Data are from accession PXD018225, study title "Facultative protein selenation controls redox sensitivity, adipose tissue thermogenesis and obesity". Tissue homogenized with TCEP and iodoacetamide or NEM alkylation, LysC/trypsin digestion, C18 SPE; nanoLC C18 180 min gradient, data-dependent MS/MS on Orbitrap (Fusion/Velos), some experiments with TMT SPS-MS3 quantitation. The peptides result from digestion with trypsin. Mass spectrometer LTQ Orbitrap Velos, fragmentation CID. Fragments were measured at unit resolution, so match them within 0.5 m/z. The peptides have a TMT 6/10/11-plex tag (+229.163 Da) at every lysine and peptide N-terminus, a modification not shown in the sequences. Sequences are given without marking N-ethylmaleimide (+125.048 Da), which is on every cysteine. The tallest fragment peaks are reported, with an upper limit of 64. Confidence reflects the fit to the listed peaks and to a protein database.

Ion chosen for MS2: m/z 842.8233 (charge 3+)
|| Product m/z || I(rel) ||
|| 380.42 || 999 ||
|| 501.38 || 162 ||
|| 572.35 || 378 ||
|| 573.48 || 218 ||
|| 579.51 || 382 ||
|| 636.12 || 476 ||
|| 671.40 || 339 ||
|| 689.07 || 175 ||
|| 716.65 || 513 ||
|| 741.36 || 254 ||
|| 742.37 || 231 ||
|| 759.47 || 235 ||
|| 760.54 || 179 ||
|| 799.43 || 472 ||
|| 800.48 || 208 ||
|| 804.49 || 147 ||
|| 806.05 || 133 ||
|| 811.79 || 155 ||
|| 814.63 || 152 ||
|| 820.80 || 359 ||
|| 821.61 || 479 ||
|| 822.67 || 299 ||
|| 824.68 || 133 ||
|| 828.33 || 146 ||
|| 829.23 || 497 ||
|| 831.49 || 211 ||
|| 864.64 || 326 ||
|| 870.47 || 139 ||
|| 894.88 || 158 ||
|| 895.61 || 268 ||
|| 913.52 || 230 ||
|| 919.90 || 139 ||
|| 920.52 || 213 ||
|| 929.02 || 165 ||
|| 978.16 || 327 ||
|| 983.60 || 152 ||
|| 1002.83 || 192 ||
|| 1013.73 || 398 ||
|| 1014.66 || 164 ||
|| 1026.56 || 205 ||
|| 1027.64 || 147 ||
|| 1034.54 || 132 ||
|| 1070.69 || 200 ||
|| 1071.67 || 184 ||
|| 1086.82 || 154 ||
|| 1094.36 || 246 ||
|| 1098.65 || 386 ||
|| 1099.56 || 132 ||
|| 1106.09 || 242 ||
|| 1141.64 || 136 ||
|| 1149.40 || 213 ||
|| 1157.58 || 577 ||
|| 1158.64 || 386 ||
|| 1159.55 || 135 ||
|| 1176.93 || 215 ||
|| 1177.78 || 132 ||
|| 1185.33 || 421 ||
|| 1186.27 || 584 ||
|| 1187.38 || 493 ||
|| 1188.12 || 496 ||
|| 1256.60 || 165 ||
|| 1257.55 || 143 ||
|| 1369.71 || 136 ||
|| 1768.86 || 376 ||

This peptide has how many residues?
20 residues.

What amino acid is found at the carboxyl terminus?
Arginine [R].

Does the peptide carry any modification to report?
No.

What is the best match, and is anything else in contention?
SAIAVQGGLTELPWDGGLKR, probability 99%

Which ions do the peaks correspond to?
y5++ 380.42; b3 501.38; b4 572.35; y8++ 579.51; y9++ 636.12; b5 671.40; y5-H2O 741.36; y5 759.47; b6 799.43; b6 M+1 800.48; y14++ 864.64; b8-H2O 895.61; b8 913.52; y16++ 978.16; y17++ 1013.73; b9 1026.56; b9 M+1 1027.64; y19++ 1106.09; y8 1157.58; y8 M+1 1158.64; b19++ 1176.93; b11 1256.60; b11 M+1 1257.55; b12 1369.71